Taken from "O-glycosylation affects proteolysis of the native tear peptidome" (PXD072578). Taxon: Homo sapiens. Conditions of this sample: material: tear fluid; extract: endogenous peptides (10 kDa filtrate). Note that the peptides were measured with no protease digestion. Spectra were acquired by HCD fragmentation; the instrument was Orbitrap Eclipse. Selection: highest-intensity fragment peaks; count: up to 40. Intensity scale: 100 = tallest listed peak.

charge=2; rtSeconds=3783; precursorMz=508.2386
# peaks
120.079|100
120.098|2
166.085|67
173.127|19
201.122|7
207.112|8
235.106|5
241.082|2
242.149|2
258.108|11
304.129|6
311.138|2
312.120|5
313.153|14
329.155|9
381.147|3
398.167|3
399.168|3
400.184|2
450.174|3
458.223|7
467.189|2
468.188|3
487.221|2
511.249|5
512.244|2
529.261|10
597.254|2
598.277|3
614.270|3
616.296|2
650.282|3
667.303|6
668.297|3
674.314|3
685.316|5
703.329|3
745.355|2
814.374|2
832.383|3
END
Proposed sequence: SLQEASSFF [99%]
PTMs: none
Elemental formula: C46H66N10O16
Monoisotopic mass: 1014.4658 Da
Precursor mass error: -3.1 ppm
Protein match: Proline-rich protein 4 (PRR4, Q16378)
Position in protein: 111-119
Organism: Homo sapiens
Observed mass: 1014.463 Da
Assigned peaks: 166.085: y1; 313.153: y2; 400.184: y3; 487.221: y4; 201.122: b2; 458.223: b4; 529.261: b5; 616.296: b6; 703.329: b7; 511.249: b5-H2O; 598.277: b6-H2O; 685.316: b7-H2O; 832.383: b8-H2O; 173.127: a2; 207.112: internal-SF-CO; 235.106: internal-SF; 242.149: internal-LQ; 258.108: internal-QE; 120.079: imm. F